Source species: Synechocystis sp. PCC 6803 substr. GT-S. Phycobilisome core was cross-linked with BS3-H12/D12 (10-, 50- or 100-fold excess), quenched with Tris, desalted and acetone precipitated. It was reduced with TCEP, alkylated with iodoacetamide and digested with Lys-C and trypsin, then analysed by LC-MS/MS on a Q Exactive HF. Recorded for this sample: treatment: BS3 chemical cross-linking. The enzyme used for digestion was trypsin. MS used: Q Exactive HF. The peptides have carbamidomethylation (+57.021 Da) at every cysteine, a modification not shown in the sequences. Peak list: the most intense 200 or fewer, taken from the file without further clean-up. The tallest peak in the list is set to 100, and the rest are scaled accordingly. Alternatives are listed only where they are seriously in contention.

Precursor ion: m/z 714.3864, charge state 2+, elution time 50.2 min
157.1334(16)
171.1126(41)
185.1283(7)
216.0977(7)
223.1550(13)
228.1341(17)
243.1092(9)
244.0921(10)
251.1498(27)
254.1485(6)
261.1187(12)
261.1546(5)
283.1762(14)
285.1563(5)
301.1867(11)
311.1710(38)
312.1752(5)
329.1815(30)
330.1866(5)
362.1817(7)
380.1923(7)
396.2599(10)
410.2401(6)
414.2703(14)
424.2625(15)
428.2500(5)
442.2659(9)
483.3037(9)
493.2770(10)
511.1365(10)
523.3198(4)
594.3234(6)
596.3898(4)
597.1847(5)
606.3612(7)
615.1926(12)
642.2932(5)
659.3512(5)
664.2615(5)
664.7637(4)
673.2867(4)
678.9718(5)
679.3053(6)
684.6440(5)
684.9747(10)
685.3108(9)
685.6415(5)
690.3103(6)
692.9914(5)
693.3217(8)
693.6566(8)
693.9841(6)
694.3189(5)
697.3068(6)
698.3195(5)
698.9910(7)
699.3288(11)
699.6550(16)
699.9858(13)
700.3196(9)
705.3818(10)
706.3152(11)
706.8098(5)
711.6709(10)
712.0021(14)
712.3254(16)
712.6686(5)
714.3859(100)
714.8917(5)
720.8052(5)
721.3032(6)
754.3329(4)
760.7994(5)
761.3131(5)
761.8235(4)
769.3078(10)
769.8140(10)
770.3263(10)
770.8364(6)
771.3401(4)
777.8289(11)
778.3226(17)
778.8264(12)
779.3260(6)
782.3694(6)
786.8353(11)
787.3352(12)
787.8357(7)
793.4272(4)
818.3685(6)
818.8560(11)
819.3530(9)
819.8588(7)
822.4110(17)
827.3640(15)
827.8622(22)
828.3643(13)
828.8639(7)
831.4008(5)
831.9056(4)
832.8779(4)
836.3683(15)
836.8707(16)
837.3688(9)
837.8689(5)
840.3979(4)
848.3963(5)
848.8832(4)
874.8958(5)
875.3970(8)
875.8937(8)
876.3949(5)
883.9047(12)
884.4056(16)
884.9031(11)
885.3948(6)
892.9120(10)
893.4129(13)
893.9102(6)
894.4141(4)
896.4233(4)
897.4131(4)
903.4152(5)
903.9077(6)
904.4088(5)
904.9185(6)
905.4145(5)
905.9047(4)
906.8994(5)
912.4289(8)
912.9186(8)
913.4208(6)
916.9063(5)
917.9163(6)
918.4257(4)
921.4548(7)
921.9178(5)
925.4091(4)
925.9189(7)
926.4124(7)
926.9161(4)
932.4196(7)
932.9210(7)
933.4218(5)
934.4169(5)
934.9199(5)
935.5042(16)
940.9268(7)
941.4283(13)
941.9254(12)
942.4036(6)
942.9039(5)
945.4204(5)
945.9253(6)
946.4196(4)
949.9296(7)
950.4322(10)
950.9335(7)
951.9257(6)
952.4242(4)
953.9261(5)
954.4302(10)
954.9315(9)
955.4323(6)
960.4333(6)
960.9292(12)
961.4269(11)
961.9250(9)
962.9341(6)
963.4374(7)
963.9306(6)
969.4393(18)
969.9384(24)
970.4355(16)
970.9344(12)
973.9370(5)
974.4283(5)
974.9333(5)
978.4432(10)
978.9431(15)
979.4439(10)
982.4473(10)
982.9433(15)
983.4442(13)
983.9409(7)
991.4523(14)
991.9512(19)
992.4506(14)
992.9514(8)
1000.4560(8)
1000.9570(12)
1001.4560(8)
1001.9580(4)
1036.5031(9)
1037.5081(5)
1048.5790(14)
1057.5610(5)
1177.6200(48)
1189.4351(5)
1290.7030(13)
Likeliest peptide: HLEIIYEINQR
Probability: 0.99
PTMs: none; Elemental formula: C64H102N18O19; Precursor mass error: +1.0 ppm; Explained intensity: 15%; Cleavages seen: 6 of 10; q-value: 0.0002; Measured neutral mass: 1426.758 Da; Residues the ladder does not order: E7-R11
Peaks accounted for: 223.1550 -> a2, 251.1498 -> b2, 362.1817 -> b3-H2O, 380.1923 -> b3, 493.2770 -> b4, 606.3612 -> b5, 659.3512 -> y5, 705.3818 -> precursor-H2O++, 714.3859 -> precursor++, 714.8917 -> precursor++ 13C, 822.4110 -> y6, 1048.5790 -> y8, 1177.6200 -> y9, 1290.7030 -> y10